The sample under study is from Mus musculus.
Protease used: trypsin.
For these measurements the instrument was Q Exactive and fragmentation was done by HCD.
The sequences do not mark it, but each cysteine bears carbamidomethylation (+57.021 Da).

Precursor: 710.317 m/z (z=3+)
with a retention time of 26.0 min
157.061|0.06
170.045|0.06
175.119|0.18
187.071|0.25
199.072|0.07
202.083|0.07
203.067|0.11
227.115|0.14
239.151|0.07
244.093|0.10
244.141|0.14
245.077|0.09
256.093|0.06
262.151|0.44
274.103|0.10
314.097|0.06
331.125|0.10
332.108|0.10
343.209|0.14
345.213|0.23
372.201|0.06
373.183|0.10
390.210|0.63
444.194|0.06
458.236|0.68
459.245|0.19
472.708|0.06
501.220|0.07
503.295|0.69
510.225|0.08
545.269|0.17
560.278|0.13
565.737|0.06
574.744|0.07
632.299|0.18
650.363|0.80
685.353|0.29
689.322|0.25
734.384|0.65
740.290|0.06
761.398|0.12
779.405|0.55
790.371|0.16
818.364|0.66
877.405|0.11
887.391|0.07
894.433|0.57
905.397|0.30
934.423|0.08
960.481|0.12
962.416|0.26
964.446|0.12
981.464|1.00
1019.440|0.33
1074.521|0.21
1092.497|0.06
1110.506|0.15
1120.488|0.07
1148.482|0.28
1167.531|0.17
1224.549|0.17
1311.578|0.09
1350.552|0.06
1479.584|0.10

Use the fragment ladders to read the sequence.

Precursor m/z 710.317 at 3+ works out to 2127.929 Da neutral mass.

y series | from C-terminus | start H2O + H+ (19.018):
y1 175.119: +156.101 = R
y2 262.151: +87.032 = S
y3 390.210: +128.059 = Q
y4 503.295: +113.085 = L/I
y5 650.363: +147.068 = F
y6 779.405: +129.042 = E
y7 894.433: +115.028 = D
y8 981.464: +87.031 = S
y9 1110.506: +129.042 = E
y10 1167.531: +57.025 = G
y11 1224.549: +57.018 = G
y12 1311.578: +87.029 = S
Gap from the last y ion to MH+: 817.36 = a stretch of undetermined residues

In the b series, reading runs from the N-terminus and begins at a proton (1.007):
b2 244.141: +243.134 = a gap that fits D + K, or R + S (order open)
b3 343.209: +99.068 = V
b4 458.236: +115.027 = possibly D
b5 545.269: +87.033 = S
b6 632.299: +87.030 = S
b7 689.322: +57.023 = G
b8 818.364: +129.042 = E
b9 905.397: +87.033 = S
b10 962.416: +57.019 = G
b11 1019.440: +57.024 = G
b12 1148.482: +129.042 = E
b14 1350.552: +202.070 = a gap that fits A + M, or D + S (order open)
b15 1479.584: +129.032 = E

These singly charged ions give only part of the sequence: [243.134 Da]V[115.027 Da]SSGESGGESDEFLQSR. L = Leu or Ile.

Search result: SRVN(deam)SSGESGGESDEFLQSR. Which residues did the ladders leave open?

243.134 = SR (calculated 243.133)
115.027 = N(deam) (calculated 115.027)
Total: 2127.930 Da calculated, 2127.929 Da from the precursor.

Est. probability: 0.98
Peak identities: 175.119 is y1 +R; 262.151 is y2 +S; 390.210 is y3 +Q; 503.295 is y4 +L; 650.363 is y5 +F; 779.405 is y6 +E; 894.433 is y7 +D; 981.464 is y8 +S; 1110.506 is y9 +E; 1167.531 is y10 +G; 1224.549 is y11 +G; 1311.578 is y12 +S; 244.141 is b2 +SR; 343.209 is b3 +V; 458.236 is b4 +N(deam); 545.269 is b5 +S; 632.299 is b6 +S; 689.322 is b7 +G; 818.364 is b8 +E; 905.397 is b9 +S; 962.416 is b10 +G; 1019.440 is b11 +G; 510.225 is b11++; 1148.482 is b12 +E; 574.744 is b12++; 1350.552 is b14 +SD; 1479.584 is b15 +E; 740.290 is b15++; 372.201 is y3-H2O; 373.183 is y3-NH3; 761.398 is y6-H2O; 877.405 is y7-NH3; 964.446 is y8-NH3; 1092.497 is y9-H2O; 227.115 is b2-NH3; 887.391 is b9-H2O; 444.194 is b9-H2O++; 472.708 is b10-H2O++; 501.220 is b11-H2O++; 565.737 is b12-H2O++; 790.371 is a8; 934.423 is a10; 1120.488 is a12; 187.071 is internal GE; 202.083 is internal SGG; 203.067 is internal N(deam)S; 244.093 is internal GGE; 245.077 is internal DE; 256.093 is internal SGE-H2O; 274.103 is internal SGE; 314.097 is internal ESD-H2O; 331.125 is internal GESG; 332.108 is internal ESD